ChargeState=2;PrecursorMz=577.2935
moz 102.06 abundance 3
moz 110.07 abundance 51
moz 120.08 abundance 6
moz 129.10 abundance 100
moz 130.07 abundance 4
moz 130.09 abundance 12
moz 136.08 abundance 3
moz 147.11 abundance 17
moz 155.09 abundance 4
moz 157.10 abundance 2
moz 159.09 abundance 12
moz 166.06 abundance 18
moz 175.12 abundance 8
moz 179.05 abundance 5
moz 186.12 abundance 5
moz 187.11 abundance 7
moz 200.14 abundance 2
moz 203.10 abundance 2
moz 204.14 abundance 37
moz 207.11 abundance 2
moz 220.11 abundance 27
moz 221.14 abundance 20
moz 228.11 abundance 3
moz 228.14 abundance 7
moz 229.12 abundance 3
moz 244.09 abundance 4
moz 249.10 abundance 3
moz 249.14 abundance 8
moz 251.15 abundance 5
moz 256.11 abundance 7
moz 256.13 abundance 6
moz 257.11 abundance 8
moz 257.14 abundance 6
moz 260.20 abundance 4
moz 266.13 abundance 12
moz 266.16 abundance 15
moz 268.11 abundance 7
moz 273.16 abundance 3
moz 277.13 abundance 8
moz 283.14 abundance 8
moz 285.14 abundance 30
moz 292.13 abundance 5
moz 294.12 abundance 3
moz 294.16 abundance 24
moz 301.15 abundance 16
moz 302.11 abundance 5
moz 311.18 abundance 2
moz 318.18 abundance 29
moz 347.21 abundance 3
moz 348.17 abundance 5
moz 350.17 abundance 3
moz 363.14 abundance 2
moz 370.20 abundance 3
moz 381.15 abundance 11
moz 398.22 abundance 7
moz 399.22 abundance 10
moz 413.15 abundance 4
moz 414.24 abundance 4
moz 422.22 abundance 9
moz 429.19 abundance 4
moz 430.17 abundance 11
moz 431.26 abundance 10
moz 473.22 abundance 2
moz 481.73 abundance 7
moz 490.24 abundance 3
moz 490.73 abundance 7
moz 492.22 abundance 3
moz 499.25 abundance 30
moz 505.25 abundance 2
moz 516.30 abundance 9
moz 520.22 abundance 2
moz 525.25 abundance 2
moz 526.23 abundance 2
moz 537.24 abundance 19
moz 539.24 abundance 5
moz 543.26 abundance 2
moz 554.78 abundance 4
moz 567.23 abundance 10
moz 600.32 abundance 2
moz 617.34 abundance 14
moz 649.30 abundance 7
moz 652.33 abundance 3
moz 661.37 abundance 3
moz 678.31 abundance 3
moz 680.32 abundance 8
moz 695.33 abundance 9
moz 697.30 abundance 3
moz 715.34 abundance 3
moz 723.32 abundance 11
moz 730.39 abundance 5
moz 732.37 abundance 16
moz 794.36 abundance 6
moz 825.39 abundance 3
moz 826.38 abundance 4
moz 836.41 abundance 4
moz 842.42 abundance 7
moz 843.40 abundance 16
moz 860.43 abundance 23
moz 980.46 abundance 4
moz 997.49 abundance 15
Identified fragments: {"110.07": "H immonium", "129.10": "a1", "130.09": "y1-NH3", "147.11": "y1", "157.10": "b1", "159.09": "W immonium", "186.12": "y2-H2O", "187.11": "y2-NH3", "200.14": "int. LN-CO", "204.14": "y2", "228.14": "int. LN", "244.09": "int. QD", "266.13": "int. HQ", "266.16": "a2", "294.16": "b2", "301.15": "y3-NH3", "302.11": "int. DW", "318.18": "y3", "381.15": "int. HQD", "414.24": "y4-NH3", "422.22": "b3", "430.17": "int. QDW", "431.26": "y4", "490.24": "y8-H2O++", "490.73": "y8-NH3++", "499.25": "y8++", "520.22": "b4-NH3", "537.24": "b4", "543.26": "int. QDWL", "567.23": "int. HQDW", "600.32": "y5-NH3", "617.34": "y5", "695.33": "a5", "715.34": "y6-NH3", "723.32": "b5", "732.37": "y6", "836.41": "b6", "842.42": "y7-H2O", "843.40": "y7-NH3", "860.43": "y7", "980.46": "y8-NH3", "997.49": "y8"}
Call: [+43.0058]-LHQDWLNGK (almost certain)
Modified residues: carbamylation on the N-terminus | Elemental formula: C51H76N16O15 | Monoisotopic mass: 1152.5676 Da | Explained intensity: 64% | Bond coverage: 8 of 8 | Precursor neutral mass: 1152.572 Da

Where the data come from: This sample is of Homo sapiens origin. Sample conditions: clinical group: histologically normal; time: adult; material: liver; extract: basic reversed-phase peptide fractionation; method: basic reversed-phase fractionation, LTQ Orbitrap Velos; fraction: 05. MS2 fragmentation method: HCD.